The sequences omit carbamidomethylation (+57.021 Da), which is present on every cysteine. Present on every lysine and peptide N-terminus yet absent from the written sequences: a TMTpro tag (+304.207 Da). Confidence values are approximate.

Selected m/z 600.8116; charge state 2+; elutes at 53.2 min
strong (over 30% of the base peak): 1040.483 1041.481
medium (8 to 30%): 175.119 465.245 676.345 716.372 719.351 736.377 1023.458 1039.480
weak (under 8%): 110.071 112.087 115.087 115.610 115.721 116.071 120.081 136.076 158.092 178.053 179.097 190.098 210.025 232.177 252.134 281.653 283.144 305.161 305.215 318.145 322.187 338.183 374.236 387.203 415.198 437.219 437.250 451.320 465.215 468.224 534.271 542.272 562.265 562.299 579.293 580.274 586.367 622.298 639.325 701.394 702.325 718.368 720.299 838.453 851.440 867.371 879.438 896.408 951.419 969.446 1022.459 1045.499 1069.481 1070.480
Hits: {"CPPGYFR": 0.99}
Mods: only the fixed ones | Calculated monoisotopic mass: 1199.6082 Da | Error: +0.4 ppm | Bond coverage: 6 of 6 | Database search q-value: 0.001 | Order taken from the database: none
Peak labels:
719.351 → y(6)-17
736.377 → y(6)
465.245 → b(1)
175.119 → y(1)
716.372 → b(4)
136.076 → immonium Y
120.081 → immonium F
437.250 → a(1)
622.298 → y(5)-17
879.438 → b(5)
415.198 → int(PPGY)
305.161 → y(2)-17
562.265 → int(PPGYF)
639.325 → y(5)
158.092 → y(1)-17
851.440 → a(5)
305.215 → tag ion
252.134 → int(PPG)
322.187 → y(2)
318.145 → int(PGY)
112.087 → immonium R-17
542.272 → y(4)
465.215 → int(PGYF)
468.224 → y(3)-17
562.299 → b(2)

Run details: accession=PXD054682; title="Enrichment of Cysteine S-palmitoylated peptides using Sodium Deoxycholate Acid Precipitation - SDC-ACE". Organisms in this study: Acyrthosiphon pisum and Mus musculus. The study introduces SDC-ACE, an enrichment method for S-palmitoylated peptides based on their co-precipitation with sodium deoxycholate under acidic conditions. It is applied to mouse brain, to six mouse tissues compared by TMTpro labelling, and to brains of diabetic db/db mice versus wild type. Sample conditions: material: tissue membrane protein fraction (pooled TMT mix of six tissues); tmt channels: kidney, heart, brain, liver, brown adipose tissue, white adipose tissue (2 replicates each), tissue mixture; extract: SDC-ACE enriched de-palmitoylated peptides; method: TMTpro labelling, high pH RP fractionation, Orbitrap Exploris 480, HCD; fraction: high pH fraction 04. Proteins were cut into peptides with trypsin. Fragmentation was done with HCD.